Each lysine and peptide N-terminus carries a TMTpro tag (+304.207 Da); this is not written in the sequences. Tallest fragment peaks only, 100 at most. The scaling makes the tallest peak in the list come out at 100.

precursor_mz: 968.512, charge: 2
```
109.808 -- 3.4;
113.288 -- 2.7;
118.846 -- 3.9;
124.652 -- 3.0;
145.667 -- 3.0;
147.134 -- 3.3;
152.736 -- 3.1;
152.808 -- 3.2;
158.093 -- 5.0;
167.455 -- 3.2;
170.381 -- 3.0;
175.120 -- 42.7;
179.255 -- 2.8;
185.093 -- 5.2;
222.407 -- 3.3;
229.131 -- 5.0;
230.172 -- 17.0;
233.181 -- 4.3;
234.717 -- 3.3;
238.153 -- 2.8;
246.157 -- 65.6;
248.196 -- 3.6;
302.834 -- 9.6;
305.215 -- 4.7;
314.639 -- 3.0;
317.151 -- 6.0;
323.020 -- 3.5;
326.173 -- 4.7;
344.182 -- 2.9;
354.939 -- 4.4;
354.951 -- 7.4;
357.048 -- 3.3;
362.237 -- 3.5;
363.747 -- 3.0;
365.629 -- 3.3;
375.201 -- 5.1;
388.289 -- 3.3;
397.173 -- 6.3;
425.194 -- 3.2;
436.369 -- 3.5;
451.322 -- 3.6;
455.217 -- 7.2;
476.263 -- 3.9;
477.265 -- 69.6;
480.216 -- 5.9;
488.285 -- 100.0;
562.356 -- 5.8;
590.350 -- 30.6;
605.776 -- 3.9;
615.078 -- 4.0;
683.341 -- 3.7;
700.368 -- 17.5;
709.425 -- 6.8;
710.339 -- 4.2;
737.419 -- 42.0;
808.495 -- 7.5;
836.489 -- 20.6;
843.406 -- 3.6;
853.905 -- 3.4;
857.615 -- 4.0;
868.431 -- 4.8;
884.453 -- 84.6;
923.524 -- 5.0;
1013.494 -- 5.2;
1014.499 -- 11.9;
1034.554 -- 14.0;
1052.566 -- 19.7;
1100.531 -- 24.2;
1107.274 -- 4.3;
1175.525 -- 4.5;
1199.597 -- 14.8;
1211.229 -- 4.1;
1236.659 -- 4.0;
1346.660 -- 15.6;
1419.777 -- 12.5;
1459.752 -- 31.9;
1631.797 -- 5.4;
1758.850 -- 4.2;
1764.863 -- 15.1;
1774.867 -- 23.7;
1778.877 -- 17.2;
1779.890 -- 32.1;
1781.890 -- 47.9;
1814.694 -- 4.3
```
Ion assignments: 175.12 is y1 +R; 246.16 is y2 +A; 375.20 is y3 +E; 488.29 is y4 +L; 700.37 is y6 +PD; 884.45 is y8 +PS; 1013.49 is y9 +E; 1100.53 is y10 +S; 1199.60 is y11 +V; 1346.66 is y12 +F; 1459.75 is y13 +I; 362.24 is b1 +G; 477.27 is b2 +D; 590.35 is b3 +I; 737.42 is b4 +F; 836.49 is b5 +V; 923.52 is b6 +S; 1052.57 is b7 +E; 1236.66 is b9 +PS; 158.09 is y1-NH3; 229.13 is y2-NH3; 683.34 is y6-NH3; 1034.55 is b7-H2O; 562.36 is a3; 709.43 is a4; 808.50 is a5; 185.09 is internal PS; 326.17 is internal PDL; 397.17 is internal PSPD; 455.22 is internal PDLE; 305.22 is whole tag
Match: GDIFVSEPSPDLEAR, confident
Monoisotopic mass: 1934.9910 Da
Intensity explained: 66%
Bond coverage: 12 of 14
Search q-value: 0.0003
Organism: Mus musculus
Order taken from the database: P8-S9, P10-D11

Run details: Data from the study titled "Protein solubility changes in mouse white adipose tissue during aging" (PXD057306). The sample was sourced from Mus musculus. Recorded for this sample: run type: fraction series; material: white adipose tissue; fraction: basic pH reverse phase fraction 19. Proteolysis: trypsin. Fragmentation: HCD; instrument: Q Exactive HF.